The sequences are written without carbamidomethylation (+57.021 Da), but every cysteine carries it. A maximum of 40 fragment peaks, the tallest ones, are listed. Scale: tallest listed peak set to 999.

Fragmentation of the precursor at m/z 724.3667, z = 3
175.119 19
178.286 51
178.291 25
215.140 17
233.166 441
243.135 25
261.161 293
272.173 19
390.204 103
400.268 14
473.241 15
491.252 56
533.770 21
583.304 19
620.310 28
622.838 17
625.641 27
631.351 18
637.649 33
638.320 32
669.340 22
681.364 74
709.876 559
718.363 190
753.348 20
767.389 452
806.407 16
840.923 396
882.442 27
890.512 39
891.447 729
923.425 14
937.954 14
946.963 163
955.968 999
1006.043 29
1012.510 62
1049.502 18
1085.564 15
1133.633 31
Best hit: FLETFDGPVVFSVESEGRR (99%)
Chemical formula: C98H147N25O31; Theoretical neutral mass: 2170.0695 Da; Error: +4.0 ppm; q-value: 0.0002; From protein: Transcription-repair-coupling factor (mfd, P30958); Residues: 377-395; Organism: Escherichia coli; Observed mass: 2170.078 Da
Identified fragments: 175.119: y1, 215.140: internal LE-CO, 233.166: a2, 243.135: internal LE, 261.161: b2, 390.204: b3, 473.241: b4-H2O, 491.252: b4, 533.770: y9^2, 583.304: y10^2, 620.310: b5-H2O, 637.649: y17^3, 638.320: b5, 681.364: y12^2, 709.876: y13^2, 718.363: prec-H2O^3, 753.348: b6, 767.389: y14^2, 840.923: y15^2, 882.442: y16-H2O^2, 891.447: y16^2, 946.963: y17-H2O^2, 955.968: y17^2, 1012.510: y18^2, 1049.502: y9-NH3

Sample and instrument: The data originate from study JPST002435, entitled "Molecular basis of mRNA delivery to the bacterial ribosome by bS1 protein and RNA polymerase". Source organism: Escherichia coli. Digestion was done with trypsin. The spectra come from Orbitrap Fusion Lumos, and fragmentation was by HCD.